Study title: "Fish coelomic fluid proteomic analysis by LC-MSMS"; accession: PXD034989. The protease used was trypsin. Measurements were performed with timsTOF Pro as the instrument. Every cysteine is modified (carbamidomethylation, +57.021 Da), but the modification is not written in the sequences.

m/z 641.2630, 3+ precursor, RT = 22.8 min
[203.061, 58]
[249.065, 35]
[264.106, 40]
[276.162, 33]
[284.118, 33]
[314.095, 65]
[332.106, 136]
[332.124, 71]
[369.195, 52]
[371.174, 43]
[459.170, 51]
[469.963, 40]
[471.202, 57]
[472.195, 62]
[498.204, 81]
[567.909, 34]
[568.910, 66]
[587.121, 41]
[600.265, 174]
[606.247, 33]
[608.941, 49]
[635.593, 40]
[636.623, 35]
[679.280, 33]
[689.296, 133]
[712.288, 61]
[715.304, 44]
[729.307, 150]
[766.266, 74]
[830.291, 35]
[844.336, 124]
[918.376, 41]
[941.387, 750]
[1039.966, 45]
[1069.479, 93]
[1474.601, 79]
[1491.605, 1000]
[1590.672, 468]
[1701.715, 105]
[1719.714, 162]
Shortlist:
- SDEVDCFKPEEGCGHR (prob. 99%)
Chemical formula: C77H116N24O30S2
Calculated mass: 1920.7731 Da
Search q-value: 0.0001
Measured neutral mass: 1920.767 Da
Residues whose order the peaks leave open: S1-D2, D5-F7, E10-C13, G14-R16
Labelled peaks:
[203.061, 58] [unassigned]
[249.065, 35] [unassigned]
[264.106, 40] [unassigned]
[276.162, 33] [unassigned]
[284.118, 33] [unassigned]
[314.095, 65] [b3-H2O]
[332.106, 136] [b3]
[332.124, 71] [unassigned]
[369.195, 52] [y3]
[371.174, 43] [unassigned]
[459.170, 51] [internal DEVD]
[469.963, 40] [unassigned]
[471.202, 57] [y8++]
[472.195, 62] [unassigned]
[498.204, 81] [unassigned]
[567.909, 34] [unassigned]
[568.910, 66] [unassigned]
[587.121, 41] [unassigned]
[600.265, 174] [y10-NH3++]
[606.247, 33] [unassigned]
[608.941, 49] [unassigned]
[635.593, 40] [precursor-NH3+++]
[636.623, 35] [unassigned]
[679.280, 33] [unassigned]
[689.296, 133] [unassigned]
[712.288, 61] [unassigned]
[715.304, 44] [unassigned]
[729.307, 150] [unassigned]
[766.266, 74] [unassigned]
[830.291, 35] [unassigned]
[844.336, 124] [y7]
[918.376, 41] [unassigned]
[941.387, 750] [y8]
[1039.966, 45] [unassigned]
[1069.479, 93] [y9]
[1474.601, 79] [unassigned]
[1491.605, 1000] [y12]
[1590.672, 468] [y13]
[1701.715, 105] [y14-H2O]
[1719.714, 162] [y14]